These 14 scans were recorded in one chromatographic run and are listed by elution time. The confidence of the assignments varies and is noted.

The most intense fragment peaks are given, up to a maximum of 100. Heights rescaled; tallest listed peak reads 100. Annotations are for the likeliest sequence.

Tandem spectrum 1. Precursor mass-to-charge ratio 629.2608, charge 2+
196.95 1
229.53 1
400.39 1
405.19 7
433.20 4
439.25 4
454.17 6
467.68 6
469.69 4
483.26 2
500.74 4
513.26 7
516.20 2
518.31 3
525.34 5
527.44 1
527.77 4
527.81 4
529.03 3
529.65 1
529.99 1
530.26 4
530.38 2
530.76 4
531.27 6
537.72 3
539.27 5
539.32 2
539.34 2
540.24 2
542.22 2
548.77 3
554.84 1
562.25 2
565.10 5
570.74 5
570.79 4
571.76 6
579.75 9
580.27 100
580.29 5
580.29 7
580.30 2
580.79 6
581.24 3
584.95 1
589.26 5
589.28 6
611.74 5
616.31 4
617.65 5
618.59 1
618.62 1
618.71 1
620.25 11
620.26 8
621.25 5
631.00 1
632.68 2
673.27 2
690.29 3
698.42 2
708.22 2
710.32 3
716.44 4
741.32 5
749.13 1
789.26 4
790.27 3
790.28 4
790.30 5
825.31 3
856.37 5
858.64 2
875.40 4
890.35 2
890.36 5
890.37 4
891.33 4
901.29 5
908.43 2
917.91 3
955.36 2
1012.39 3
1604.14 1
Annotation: y3 at 433.20 | y4 at 562.25 | precursor-H3PO4++ at 580.27 | b5 at 581.24 | precursor-H2O++ at 620.25 | b7 at 825.31 | b8-H3PO4 at 856.37 | y8-H3PO4 at 890.35 | y7 at 901.29
Candidate: LRSGS(ph)DEEER
Probability correct: 0.90
Other possibilities: LRS(ph)GSDEEER (0.10)

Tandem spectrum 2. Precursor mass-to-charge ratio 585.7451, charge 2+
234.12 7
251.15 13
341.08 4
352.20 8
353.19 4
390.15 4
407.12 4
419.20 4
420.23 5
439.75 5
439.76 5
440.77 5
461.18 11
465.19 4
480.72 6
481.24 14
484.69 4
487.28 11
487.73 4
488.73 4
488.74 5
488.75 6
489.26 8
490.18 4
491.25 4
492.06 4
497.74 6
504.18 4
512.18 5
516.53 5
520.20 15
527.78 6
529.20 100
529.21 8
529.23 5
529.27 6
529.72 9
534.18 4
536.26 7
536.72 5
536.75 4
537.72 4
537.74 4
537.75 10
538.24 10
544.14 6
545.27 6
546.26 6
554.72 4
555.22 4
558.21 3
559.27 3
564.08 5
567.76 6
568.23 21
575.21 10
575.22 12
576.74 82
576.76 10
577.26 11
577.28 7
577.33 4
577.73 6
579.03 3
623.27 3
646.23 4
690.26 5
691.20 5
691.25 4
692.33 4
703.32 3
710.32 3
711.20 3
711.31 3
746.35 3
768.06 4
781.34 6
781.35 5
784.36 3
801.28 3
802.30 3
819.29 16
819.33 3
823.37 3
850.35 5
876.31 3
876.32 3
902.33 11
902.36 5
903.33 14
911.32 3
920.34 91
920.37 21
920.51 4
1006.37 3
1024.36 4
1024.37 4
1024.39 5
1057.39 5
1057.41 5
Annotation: b2 at 251.15 | b3 at 352.20 | y2 at 390.15 | y3 at 461.18 | b4 at 481.24 | b8-NH3++ at 504.18 | y8-H2O++ at 520.20 | y8++ at 529.20 | precursor-H3PO4++ at 536.75 | DNAY(ph) internal at 544.14 | y4-NH3 at 558.21 | y4 at 575.22 | precursor-H2O++ at 576.74 | y5 at 690.26 | b6 at 710.32 | b7 at 781.34 | y6-H2O at 801.28 | y6 at 819.29 | y7-H2O at 902.33 | y7-NH3 at 903.33 | y7 at 920.34 | b8-H2O at 1006.37 | b8 at 1024.37 | y8 at 1057.39
Candidate: IHTEDNAY(ph)K
Probability correct: 0.99

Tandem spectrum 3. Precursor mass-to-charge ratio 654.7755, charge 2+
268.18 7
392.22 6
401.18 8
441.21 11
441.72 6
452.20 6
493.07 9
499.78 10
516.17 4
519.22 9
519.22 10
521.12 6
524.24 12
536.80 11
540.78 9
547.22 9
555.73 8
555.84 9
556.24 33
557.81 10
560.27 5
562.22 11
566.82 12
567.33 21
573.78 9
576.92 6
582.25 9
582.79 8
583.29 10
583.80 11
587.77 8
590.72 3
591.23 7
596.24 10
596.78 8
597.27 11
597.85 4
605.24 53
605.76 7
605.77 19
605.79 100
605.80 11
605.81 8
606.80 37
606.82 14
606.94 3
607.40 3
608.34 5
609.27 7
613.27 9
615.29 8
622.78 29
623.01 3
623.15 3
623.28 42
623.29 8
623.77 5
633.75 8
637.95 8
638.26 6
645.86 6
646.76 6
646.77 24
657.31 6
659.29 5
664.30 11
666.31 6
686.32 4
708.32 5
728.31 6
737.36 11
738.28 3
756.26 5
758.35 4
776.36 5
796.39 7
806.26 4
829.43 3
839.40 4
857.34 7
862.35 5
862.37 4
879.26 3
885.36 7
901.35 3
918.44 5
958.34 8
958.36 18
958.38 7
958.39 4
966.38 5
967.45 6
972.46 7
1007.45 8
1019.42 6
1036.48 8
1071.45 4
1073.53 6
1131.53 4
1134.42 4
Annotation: b2-NH3 at 268.18 | b3 at 452.20 | y9++ at 590.72 | precursor-H3PO4++ at 605.79 | precursor-CH4SO++ at 622.78 | precursor-CH4SO++ isotope at 623.28 | b5 at 638.26 | y6-CH4SO at 664.30 | y6 at 728.31 | y7 at 857.34 | b8 at 1019.42 | b9 at 1134.42
Candidate: KRS(ph)EGFSM(ox)DR
Probability correct: 0.90

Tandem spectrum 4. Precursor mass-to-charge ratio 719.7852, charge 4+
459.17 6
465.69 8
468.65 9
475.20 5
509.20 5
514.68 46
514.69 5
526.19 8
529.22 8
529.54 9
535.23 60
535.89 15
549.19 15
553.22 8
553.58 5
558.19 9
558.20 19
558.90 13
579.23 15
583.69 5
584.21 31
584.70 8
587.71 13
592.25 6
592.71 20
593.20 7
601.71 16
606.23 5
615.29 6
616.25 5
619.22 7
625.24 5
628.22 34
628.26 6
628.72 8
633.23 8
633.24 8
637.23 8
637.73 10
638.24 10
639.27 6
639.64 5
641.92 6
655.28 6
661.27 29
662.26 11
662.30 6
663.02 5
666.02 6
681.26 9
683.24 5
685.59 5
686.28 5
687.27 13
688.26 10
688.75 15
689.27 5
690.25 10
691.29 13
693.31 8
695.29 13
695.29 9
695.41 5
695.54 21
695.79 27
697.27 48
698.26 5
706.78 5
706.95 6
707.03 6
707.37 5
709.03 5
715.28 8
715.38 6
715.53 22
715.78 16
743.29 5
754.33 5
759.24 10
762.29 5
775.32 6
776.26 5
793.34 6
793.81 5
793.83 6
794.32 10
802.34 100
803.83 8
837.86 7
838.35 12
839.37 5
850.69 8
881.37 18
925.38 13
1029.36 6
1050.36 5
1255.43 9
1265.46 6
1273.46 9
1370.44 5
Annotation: y7-H2O++ at 459.17 | b9-H3PO4++ at 465.69 | b10-H3PO4++ at 509.20 | b9++ at 514.68 | y13+++ at 535.23 | b10-H2O++ at 549.19 | b10++ at 558.19 | y14+++ at 558.90 | b5 at 592.25 | b11-H2O++ at 592.71 | b11++ at 601.71 | y5 at 615.29 | b12-H2O++ at 628.22 | y10++ at 633.23 | b12++ at 637.23 | b12++ isotope at 637.73 | y17+++ at 655.28 | b6-H3PO4 at 661.27 | y23++++ at 662.26 | y11-H2O++ at 688.26 | y11-NH3++ at 688.75 | b14-H3PO4++ at 693.31 | precursor-H3PO4++++ at 695.29 | precursor-H3PO4++++ isotope at 695.54 | precursor-H3PO4++++ 2nd isotope at 695.79 | y11++ at 697.27 | precursor-H2O++++ at 715.28 | precursor-NH3++++ at 715.53 | precursor-NH3++++ isotope at 715.78 | b6 at 759.24 | y20+++ at 762.29 | y6 at 775.32 | y13-H2O++ at 793.34 | y13-NH3++ at 793.81 | y13++ at 802.34 | y14++ at 837.86 | y15++ at 881.37 | y8 at 1050.36 | b12-H2O at 1255.43 | y10 at 1265.46 | b12 at 1273.46
Candidate: TEHSHS(ph)PGDSSAPIQNTDC(cam)C(cam)HSSER
Probability correct: 0.85
Other possibilities: TEHS(ph)HSPGDSSAPIQNTDC(cam)C(cam)HSSER (0.10)

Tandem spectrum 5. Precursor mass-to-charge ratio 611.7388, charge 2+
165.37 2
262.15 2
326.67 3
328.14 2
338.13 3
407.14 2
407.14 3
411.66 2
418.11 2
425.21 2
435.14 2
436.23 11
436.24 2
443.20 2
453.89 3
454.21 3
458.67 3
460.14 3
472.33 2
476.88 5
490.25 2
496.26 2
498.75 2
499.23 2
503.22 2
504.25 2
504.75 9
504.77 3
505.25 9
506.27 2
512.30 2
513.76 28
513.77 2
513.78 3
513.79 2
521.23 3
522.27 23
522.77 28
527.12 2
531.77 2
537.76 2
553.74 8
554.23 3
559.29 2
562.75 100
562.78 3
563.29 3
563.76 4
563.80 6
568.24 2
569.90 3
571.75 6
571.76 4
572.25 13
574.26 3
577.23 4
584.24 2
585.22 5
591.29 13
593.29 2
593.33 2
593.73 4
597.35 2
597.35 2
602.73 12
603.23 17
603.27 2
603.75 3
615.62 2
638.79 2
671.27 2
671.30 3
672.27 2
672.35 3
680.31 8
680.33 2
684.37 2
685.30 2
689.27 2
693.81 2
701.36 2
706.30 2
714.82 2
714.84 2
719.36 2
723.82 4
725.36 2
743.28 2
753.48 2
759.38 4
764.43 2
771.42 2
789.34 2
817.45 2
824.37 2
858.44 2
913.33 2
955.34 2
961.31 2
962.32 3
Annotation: y2 at 262.15 | a3 at 407.14 | b3-NH3 at 418.11 | y3 at 425.21 | b3 at 435.14 | b4-H3PO4 at 436.23 | y4-H2O at 504.25 | y4 at 522.27 | precursor-H3PO4++ at 562.75 | y5-H3PO4 at 591.29 | precursor-H2O++ at 602.73 | precursor-NH3++ at 603.23 | y5 at 689.27 | y7 at 955.34 | b7 at 961.31
Candidate: (pyro)-QRS(ph)VS(ph)PYSR
Probability correct: 0.99

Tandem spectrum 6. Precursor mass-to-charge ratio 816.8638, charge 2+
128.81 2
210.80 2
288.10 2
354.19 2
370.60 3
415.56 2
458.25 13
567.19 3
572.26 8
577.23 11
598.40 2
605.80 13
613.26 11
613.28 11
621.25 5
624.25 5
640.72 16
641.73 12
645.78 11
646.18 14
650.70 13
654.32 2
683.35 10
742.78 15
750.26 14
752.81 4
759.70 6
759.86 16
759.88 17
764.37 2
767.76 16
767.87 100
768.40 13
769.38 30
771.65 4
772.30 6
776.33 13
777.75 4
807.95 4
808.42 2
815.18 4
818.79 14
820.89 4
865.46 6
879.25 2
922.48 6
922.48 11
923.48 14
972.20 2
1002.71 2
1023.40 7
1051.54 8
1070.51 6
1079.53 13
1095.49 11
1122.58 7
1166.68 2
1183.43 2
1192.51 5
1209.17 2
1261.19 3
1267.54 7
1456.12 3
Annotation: b8-H3PO4 at 613.26 | b9-H2O at 750.26 | precursor-H3PO4++ at 767.87 | y9 at 865.46 | y10 at 922.48 | y11 at 1051.54 | b14-H3PO4 at 1095.49 | y12 at 1122.58
Candidate: GTGGAS(ph)AEGGPTGLAHGR
Probability correct: 0.75
Other possibilities: GT(ph)GGASAEGGPTGLAHGR (0.15)

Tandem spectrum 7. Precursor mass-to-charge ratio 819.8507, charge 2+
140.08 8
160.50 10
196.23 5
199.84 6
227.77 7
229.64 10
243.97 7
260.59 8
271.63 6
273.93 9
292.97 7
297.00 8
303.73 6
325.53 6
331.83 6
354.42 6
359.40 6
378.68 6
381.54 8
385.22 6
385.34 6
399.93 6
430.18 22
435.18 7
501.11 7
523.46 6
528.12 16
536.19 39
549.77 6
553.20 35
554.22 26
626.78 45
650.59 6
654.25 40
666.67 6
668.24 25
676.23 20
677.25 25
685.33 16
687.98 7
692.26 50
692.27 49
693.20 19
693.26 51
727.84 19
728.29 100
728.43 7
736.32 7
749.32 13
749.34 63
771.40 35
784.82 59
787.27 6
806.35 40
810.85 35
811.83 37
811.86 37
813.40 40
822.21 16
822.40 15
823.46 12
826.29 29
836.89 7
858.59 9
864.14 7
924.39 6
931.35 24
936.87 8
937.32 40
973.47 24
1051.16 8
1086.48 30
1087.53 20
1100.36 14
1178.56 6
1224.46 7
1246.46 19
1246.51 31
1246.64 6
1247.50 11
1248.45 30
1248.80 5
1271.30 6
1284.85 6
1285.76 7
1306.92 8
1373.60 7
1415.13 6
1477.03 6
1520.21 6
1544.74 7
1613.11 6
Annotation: y3 at 553.20 | y4 at 668.24 | b6 at 685.33 | y10++ at 692.27 | precursor-H2O++ at 810.85 | b7 at 813.40 | y6 at 826.29 | y7-NH3 at 937.32 | b10 at 1086.48 | y9 at 1246.46
Candidate: AIAHYEQSADY(ph)YK
Probability correct: 0.60
Other possibilities: AIAHYEQSADYY(ph)K (0.35)

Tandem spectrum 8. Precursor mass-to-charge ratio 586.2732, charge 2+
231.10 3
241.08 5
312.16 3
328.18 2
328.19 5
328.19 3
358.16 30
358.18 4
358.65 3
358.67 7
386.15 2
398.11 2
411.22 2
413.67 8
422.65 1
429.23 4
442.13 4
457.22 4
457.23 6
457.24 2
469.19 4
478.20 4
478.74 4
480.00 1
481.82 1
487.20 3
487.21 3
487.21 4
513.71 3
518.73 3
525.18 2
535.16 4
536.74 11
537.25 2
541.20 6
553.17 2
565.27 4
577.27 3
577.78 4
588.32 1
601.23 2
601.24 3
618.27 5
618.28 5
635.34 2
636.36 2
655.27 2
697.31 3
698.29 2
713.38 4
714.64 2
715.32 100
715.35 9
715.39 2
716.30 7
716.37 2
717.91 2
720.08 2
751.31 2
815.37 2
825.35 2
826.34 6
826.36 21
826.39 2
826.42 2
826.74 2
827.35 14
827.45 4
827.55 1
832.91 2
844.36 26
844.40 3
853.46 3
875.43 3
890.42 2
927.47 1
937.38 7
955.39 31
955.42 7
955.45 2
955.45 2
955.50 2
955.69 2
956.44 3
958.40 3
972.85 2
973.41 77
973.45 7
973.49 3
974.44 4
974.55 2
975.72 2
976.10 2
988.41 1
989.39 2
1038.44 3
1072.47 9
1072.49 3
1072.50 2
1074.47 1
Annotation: b3 at 328.19 | y5++ at 358.16 | y6-H2O++ at 413.67 | a4 at 429.23 | b4 at 457.23 | y7-H2O++ at 478.20 | y7++ at 487.21 | y8++ at 536.74 | PY(ph)TV internal at 541.20 | precursor-H2O++ at 577.27 | y4-NH3 at 601.24 | y4 at 618.27 | y5-H2O at 697.31 | y5-NH3 at 698.29 | y5 at 715.32 | y6-H2O at 826.34 | y6 at 844.36 | y7-H2O at 955.39 | y7 at 973.41 | y8 at 1072.47
Candidate: VVEEPY(ph)TVR
Probability correct: 0.99

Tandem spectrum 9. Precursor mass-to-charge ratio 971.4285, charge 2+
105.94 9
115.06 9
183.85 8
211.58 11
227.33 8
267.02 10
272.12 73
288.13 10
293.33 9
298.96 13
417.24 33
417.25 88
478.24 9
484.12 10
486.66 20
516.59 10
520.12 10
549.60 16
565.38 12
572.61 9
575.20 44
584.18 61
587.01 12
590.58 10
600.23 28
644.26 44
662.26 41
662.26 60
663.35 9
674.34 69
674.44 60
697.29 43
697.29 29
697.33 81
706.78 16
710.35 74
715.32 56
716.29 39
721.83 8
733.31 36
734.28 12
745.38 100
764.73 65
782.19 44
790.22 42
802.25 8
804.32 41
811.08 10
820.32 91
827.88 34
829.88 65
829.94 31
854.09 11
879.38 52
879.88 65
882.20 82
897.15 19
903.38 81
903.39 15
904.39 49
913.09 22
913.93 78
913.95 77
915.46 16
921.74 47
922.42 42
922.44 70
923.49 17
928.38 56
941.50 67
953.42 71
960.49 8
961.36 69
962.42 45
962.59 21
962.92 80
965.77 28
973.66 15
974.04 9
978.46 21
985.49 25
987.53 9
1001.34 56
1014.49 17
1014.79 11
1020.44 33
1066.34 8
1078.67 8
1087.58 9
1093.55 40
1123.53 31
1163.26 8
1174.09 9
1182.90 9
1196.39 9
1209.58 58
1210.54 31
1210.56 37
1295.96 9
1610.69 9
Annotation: b3 at 272.12 | y3 at 417.25 | b7-H2O at 644.26 | b7 at 662.26 | y5 at 674.34 | b8 at 733.31 | y6 at 745.38 | y16++ at 879.38 | y16++ isotope at 879.88 | b10-H3PO4 at 903.38 | precursor-H3PO4++ at 922.44 | y8-H2O at 923.49 | y8 at 941.50 | precursor-H2O++ at 962.42 | precursor-NH3++ at 962.92 | b10 at 1001.34
Candidate: SPSDSSTAS(ph)TPVAEQIER
Probability correct: 0.35
Other possibilities: S(ph)PSDSSTASTPVAEQIER (0.15); SPSDSSTAST(ph)PVAEQIER (0.15); SPSDSS(ph)TASTPVAEQIER (0.10)

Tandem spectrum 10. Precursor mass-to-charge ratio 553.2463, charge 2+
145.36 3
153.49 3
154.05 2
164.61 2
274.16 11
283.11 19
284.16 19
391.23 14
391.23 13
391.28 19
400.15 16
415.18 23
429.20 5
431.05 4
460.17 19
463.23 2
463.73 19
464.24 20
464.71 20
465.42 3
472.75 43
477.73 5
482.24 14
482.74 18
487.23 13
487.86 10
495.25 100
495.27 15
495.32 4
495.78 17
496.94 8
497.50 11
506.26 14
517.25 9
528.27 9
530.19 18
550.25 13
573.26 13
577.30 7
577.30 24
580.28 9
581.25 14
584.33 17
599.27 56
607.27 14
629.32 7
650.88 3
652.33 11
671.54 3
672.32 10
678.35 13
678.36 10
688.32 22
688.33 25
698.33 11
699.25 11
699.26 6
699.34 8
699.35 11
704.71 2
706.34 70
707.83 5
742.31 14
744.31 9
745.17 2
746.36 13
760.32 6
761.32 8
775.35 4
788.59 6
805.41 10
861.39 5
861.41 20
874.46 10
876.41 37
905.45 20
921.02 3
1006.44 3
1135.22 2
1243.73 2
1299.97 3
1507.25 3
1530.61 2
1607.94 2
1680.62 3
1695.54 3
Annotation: b3 at 391.23 | y3 at 400.15 | b4 at 506.26 | b5 at 577.30 | b6-H2O at 688.33 | b6 at 706.34 | b8-H3PO4 at 876.41
Candidate: KYVDAET(ph)SL
Probability correct: 0.55
Other possibilities: KYVDAETS(ph)L (0.40)

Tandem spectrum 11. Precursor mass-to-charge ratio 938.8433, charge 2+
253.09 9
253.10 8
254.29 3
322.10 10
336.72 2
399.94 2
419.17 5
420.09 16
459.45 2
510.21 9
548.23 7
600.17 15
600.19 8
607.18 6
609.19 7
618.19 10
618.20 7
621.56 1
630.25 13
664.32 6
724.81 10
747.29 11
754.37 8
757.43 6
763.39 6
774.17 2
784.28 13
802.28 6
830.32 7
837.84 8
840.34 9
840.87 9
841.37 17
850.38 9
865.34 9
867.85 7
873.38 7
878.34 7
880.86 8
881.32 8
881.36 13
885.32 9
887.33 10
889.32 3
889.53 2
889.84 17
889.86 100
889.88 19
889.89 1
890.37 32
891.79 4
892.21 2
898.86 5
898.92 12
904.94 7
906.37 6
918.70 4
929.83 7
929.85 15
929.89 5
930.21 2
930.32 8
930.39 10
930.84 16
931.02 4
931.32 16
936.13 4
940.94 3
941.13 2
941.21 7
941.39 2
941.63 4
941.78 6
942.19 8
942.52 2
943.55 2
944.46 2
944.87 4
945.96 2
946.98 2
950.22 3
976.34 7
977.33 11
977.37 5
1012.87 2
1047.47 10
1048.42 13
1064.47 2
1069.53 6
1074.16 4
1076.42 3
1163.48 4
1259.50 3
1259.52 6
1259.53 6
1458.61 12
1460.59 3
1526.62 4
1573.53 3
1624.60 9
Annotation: b2 at 253.09 | b4-H3PO4 at 419.17 | b3 at 420.09 | y4 at 548.23 | b5-H2O at 600.17 | b5 at 618.19 | y10++ at 630.25 | b7-H2O at 784.28 | b7 at 802.28 | y14++ at 881.32 | precursor-H3PO4++ at 889.86 | precursor-H2O++ at 929.83 | precursor-NH3++ at 930.32 | y7 at 976.34 | b9 at 1048.42 | b10-H3PO4 at 1064.47 | y10 at 1259.50 | y13-H3PO4 at 1526.62 | b13 at 1573.53 | y13 at 1624.60
Candidate: DHS(ph)PTPSVFNS(ph)DEER
Probability correct: 0.90
Other possibilities: DHS(ph)PTPS(ph)VFNSDEER (0.05)

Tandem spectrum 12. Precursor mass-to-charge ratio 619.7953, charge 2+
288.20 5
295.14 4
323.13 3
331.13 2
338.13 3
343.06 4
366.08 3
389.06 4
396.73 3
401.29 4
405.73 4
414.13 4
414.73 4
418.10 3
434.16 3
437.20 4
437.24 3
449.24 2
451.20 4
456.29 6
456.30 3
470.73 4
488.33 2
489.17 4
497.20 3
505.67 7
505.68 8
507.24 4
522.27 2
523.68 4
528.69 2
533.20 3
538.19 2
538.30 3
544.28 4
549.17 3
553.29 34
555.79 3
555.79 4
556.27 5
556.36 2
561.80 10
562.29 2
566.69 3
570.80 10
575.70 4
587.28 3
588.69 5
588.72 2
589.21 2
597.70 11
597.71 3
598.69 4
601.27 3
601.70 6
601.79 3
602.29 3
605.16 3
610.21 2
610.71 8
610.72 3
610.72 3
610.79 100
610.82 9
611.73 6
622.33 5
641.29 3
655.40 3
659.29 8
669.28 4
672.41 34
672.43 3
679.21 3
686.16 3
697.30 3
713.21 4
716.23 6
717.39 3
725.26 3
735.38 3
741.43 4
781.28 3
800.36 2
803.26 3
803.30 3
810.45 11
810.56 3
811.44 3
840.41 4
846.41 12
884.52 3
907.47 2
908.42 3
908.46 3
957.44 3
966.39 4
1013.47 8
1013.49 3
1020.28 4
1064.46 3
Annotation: y2 at 288.20 | b3-H2O at 295.14 | y3 at 401.29 | y8-H3PO4++ at 414.73 | y4 at 488.33 | y9++ at 507.24 | b5-H2O at 549.17 | precursor-H3PO4++ at 570.80 | precursor-H2O++ at 610.79 | y6 at 672.41 | y7-H3PO4 at 741.43 | y8-H2O at 908.42 | y9 at 1013.47 | b10 at 1064.46
Candidate: QPSSS(ph)PSSIIR
Probability correct: 0.85
Other possibilities: QPSS(ph)SPSSIIR (0.10)

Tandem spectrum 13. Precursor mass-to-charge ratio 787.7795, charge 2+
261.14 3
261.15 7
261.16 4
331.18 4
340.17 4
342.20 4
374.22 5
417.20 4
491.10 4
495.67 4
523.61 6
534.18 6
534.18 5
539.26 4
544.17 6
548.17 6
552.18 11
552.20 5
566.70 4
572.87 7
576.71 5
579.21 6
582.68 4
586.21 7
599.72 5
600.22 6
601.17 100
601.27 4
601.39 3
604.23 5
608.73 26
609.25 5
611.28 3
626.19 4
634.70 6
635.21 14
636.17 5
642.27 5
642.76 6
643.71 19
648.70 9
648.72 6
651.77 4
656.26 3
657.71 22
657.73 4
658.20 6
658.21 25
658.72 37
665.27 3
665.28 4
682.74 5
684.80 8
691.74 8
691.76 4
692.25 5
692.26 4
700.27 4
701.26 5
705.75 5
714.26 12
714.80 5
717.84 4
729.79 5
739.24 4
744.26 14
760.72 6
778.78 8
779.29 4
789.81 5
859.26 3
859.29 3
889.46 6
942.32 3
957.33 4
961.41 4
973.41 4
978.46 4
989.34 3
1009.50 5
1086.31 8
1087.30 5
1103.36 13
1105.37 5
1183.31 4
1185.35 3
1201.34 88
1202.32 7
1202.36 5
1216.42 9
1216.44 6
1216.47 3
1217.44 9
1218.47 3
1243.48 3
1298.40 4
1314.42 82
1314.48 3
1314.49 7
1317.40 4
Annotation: y2 at 261.15 | DLL internal at 342.20 | b10-H3PO4++ at 552.18 | b10++ at 601.17 | b11-H3PO4++ at 608.73 | b11-H2O++ at 648.70 | b11++ at 657.71 | b11++ isotope at 658.21 | b11++ 2nd isotope at 658.72 | b12-H3PO4++ at 665.27 | b12++ at 714.26 | b7-H3PO4 at 744.26 | precursor-H2O++ at 778.78 | b8-H3PO4 at 859.29 | b9 at 1086.31 | b10-H3PO4 at 1103.36 | b10-H2O at 1183.31 | b10 at 1201.34 | b11-H3PO4 at 1216.44 | b11-H3PO4 isotope at 1217.44 | b11 at 1314.42
Candidate: S(ph)GYHDDSDEDLLE
Probability correct: 0.65
Other possibilities: SGYHDDS(ph)DEDLLE (0.30)

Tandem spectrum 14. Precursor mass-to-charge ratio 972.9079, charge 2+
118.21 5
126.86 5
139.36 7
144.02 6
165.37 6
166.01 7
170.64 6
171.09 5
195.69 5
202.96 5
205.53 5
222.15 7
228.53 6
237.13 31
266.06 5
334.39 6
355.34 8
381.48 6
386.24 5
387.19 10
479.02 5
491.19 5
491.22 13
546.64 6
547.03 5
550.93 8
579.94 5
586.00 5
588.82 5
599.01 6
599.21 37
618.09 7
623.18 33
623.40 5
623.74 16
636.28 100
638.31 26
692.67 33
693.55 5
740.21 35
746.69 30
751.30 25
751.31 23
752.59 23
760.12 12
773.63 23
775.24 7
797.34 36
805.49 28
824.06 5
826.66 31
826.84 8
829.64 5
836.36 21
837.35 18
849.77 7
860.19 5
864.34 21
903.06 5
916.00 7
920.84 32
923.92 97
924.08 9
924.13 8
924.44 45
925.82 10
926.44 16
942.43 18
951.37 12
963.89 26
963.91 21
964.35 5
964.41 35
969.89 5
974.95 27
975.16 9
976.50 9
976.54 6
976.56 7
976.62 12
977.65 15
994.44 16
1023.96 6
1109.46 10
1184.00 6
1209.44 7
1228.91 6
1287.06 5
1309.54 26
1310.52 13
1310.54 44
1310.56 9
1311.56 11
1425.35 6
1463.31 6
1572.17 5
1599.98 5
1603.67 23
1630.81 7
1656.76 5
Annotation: b4 at 491.22 | y5 at 636.28 | y6 at 751.30 | b7 at 836.36 | precursor-H3PO4++ at 923.92 | y9-H3PO4 at 924.44 | y8 at 951.37 | precursor-H2O++ at 963.89 | b9 at 994.44 | y10 at 1109.46 | b12 at 1309.54 | b15-H3PO4 at 1603.67
Candidate: (pyro)-QLEHVMDSAAEDPQS(ph)PK
Probability correct: 0.90

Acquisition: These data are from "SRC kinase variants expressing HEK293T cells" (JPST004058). The sample originates from Homo sapiens. Experimental condition: strain: HEK293T; material: cell lysate; extract: TiO2 phosphopeptide enrichment. The digestion used trypsin.